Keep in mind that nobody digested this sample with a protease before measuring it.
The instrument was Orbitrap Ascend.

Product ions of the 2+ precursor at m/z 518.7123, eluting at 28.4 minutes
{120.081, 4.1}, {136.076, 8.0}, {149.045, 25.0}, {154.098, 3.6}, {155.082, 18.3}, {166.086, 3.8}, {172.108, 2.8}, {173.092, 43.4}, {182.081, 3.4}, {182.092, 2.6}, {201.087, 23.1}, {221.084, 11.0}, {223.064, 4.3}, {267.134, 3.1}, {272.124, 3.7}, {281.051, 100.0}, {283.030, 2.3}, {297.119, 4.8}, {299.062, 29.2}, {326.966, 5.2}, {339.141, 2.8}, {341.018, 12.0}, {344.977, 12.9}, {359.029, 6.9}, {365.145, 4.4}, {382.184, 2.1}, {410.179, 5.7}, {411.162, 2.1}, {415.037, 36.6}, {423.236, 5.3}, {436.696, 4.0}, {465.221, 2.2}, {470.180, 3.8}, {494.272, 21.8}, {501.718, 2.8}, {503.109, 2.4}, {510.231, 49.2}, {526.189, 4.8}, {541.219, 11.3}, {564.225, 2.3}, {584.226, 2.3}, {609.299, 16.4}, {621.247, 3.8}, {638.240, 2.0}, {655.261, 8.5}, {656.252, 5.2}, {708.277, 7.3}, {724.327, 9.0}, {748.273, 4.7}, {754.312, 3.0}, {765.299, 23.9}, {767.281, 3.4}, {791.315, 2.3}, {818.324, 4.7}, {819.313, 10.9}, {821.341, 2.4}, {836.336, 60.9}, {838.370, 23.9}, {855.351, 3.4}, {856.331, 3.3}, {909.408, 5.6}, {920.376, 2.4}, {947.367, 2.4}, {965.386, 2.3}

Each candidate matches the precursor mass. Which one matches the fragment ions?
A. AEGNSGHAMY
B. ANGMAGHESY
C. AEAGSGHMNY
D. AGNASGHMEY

The answer is C.

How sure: 0.99
What each peak is:
ion	m/z
y1	182.081
y4	564.225
y5	621.247
y6	708.277
y7	765.299
y8	836.336
y9	965.386
b2	201.087
b3	272.124
y7-NH3	748.273
y8-H2O	818.324
y8-NH3	819.313
y9-H2O	947.367
a2	173.092
GSGH internal	339.141
immonium Y	136.076
Probably co-isolated: QANDDARTF [z=2] - y1 166.086, y2 267.134, y3 423.236, y4 494.272, y5 609.299, y6 724.327, y7 838.370, y8 909.408